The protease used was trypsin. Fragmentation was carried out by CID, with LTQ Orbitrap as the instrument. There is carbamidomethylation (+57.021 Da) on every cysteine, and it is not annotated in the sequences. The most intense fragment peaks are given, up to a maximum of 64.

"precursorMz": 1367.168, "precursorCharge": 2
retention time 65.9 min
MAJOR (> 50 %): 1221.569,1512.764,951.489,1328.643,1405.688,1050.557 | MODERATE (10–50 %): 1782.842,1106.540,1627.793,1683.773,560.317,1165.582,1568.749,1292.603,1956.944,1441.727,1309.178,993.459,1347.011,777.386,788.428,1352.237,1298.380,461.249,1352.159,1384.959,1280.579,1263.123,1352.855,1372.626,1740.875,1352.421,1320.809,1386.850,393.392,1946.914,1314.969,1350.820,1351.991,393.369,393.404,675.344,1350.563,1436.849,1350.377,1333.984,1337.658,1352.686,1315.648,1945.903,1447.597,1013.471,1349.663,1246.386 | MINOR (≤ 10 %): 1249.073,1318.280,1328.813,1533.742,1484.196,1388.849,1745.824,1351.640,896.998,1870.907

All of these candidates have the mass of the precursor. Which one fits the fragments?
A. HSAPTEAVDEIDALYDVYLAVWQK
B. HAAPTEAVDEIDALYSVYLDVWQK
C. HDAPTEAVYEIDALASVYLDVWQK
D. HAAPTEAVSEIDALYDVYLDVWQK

Selected: D, HAAPTEAVSEIDALYDVYLDVWQK.

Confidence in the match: 0.98
Identified fragments:
ion	m/z
y3	461.249
y4	560.317
y5	675.344
y6	788.428
y7	951.489
y8	1050.557
y9	1165.582
y10	1328.643
y11	1441.727
y12	1512.764
y13	1627.793
y14	1740.875
y16	1956.944
y22²⁺	1263.123
b8	777.386
b10	993.459
b11	1106.540
b12	1221.569
b13	1292.603
b14	1405.688
b15	1568.749
b16	1683.773
b17	1782.842
b18	1945.903
b18 M+1	1946.914